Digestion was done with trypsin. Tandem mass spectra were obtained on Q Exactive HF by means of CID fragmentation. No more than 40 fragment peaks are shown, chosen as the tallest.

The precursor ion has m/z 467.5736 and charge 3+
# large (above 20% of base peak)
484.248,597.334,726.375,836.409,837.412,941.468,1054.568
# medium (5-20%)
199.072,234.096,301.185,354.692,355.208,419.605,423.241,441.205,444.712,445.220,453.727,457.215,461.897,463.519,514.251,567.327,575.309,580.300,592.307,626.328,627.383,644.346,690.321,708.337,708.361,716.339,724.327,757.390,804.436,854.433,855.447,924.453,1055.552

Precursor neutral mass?
Neutral mass: 1399.699 Da; formula: (m/z − 1.00728) × 3.

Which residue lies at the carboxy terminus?
K = lysine.

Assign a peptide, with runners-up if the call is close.
AQFLSQELEHAK
Posterior probability: 0.99

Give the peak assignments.
355.208 y3 | 461.897 p-NH3+++ | 484.248 y4 | 592.307 y10-H2O++ | 597.334 y5 | 708.361 y6-H2O | 726.375 y6 | 837.412 y7-NH3 | 854.433 y7 | 941.468 y8

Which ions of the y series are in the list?
y3, y4, y5, y6, y7 and y8.

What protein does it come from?
Filamin A-interacting protein 1-like (Filip1l, Q6P6L0), residues 668 to 679.

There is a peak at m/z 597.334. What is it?
m/z 597.334 is identified as y5, representing the last 5 residues (LEHAK), charge 1+.

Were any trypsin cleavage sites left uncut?
There are none.